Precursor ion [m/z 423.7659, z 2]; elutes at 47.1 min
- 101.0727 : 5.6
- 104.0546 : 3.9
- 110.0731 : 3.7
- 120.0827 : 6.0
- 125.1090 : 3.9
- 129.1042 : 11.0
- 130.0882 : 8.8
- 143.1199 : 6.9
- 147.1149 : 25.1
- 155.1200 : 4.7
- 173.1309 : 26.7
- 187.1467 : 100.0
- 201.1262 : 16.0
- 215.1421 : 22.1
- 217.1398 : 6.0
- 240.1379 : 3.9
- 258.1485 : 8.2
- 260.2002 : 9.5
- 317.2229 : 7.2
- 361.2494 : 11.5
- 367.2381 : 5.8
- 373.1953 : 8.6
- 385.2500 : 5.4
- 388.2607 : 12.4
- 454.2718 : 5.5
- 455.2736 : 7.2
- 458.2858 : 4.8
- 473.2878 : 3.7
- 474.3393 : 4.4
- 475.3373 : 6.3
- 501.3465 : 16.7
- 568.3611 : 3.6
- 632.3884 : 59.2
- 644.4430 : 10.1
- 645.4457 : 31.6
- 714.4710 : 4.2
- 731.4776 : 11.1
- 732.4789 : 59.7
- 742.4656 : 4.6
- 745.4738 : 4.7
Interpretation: TLMLAGIK, secure
Modified residues: none; Calculated monoisotopic mass: 845.5045 Da; Explained intensity: 52%; Bonds covered: 7 of 7; Precursor neutral mass: 845.517 Da; Termini: one end was not made by the enzyme; Order taken from the database: none
Peak annotations: imm(M) at 104.05 | y1-H2O at 129.10 | y1-NH3 at 130.09 | y1 at 147.11 | a2 at 187.15 | b2 at 215.14 | y2 at 260.20 | y3 at 317.22 | int. MLAG at 373.20 | y4 at 388.26 | y5 at 501.35 | y6 at 632.39 | y7 at 745.47

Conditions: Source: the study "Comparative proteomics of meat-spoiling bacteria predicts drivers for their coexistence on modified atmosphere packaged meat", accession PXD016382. Sample details: material: bacterial cells; medium: meat simulation medium; time: exponential growth phase. Proteins were proteolysed with trypsin. Recorded with HCD fragmentation (instrument: Q Exactive HF-X).